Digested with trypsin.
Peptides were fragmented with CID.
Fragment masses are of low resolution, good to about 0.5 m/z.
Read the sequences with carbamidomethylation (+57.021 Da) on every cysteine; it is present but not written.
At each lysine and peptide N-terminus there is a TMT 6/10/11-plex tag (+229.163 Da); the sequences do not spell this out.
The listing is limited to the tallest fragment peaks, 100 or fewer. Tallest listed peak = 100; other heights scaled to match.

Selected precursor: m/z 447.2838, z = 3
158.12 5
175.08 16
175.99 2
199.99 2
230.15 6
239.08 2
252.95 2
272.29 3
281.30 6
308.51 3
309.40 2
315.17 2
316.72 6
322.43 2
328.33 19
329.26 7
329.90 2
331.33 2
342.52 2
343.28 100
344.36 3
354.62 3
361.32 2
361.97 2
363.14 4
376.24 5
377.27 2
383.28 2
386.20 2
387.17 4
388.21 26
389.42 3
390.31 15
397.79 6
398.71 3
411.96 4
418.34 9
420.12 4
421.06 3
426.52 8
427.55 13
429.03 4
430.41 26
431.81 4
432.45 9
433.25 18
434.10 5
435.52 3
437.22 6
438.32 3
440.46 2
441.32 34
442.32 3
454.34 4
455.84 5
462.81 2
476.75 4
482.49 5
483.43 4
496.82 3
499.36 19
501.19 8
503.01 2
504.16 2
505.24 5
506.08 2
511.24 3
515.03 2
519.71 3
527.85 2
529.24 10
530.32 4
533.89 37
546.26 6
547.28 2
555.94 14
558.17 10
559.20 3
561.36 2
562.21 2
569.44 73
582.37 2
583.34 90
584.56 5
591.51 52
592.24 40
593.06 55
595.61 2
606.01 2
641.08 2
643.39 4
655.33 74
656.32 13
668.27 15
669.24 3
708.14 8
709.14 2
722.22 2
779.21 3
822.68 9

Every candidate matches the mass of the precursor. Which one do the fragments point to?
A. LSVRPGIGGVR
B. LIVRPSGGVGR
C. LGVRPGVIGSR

A; LSVRPGIGGVR. Ion types: b and y; matched: 17 for A, 10 for B and 10 for C.

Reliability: 99%
Fragment matches: 175.08 -> y1 | 328.33 -> y7++ | 343.28 -> b1 or b4++ | 388.21 -> y4 | 430.41 -> b2 | 441.32 -> precursor-H2O+++ | 499.36 -> y10++ | 501.19 -> y5 | 529.24 -> b3 | 530.32 -> b3 isotope | 533.89 -> b9++ | 558.17 -> y6 | 559.20 -> y6 isotope | 583.34 -> b10++ | 655.33 -> y7 | 656.32 -> y7 isotope | 668.27 -> b4-NH3 | 669.24 -> b4-NH3 isotope